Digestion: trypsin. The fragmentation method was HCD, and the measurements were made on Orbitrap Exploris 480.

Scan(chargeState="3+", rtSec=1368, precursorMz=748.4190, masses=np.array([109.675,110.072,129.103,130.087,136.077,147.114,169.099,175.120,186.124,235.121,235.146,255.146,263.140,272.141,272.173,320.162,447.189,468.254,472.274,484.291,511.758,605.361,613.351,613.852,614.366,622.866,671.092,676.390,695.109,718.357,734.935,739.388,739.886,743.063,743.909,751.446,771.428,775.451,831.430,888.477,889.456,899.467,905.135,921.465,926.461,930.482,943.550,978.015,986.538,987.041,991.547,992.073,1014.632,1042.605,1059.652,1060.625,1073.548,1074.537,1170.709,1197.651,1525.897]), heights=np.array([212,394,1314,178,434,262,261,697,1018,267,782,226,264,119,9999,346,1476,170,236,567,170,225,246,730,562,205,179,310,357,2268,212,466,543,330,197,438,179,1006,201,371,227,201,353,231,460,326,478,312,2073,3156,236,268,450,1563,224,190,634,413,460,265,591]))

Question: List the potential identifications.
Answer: VYGVTRVPAVKGQGIPAYDPR
Match confidence: high, 99%

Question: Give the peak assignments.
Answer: {"Imm-Y": 136.077, "internal PA": 169.099, "y1": 175.120, "internal KG": 186.124, "a2": 235.146, "y2-NH3": 255.146, "b2": 263.140, "y2": 272.173, "b3": 320.162, "internal PAYD": 447.189, "b9²⁺": 472.274, "b12-H2O²⁺": 605.361, "b12²⁺": 614.366, "b6": 676.390, "y6": 718.357, "b7": 775.451, "y7": 831.430, "y8": 888.477, "b9": 943.550, "b19-NH3²⁺": 978.015, "b19²⁺": 986.538, "b19²⁺ M+1": 987.041, "b10": 1042.605, "y10": 1073.548, "b11": 1170.709, "b15": 1525.897}

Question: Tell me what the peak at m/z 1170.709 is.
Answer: Peak m/z 1170.709 -> b11: the first 11 residues (VYGVTRVPAVK), charge 1+.

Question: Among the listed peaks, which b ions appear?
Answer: b2, b3, b6, b7, b9, b10, b11, b12, b15 and b19.

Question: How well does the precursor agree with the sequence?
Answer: Error in ppm: +5.8 (calculated m/z 748.4147).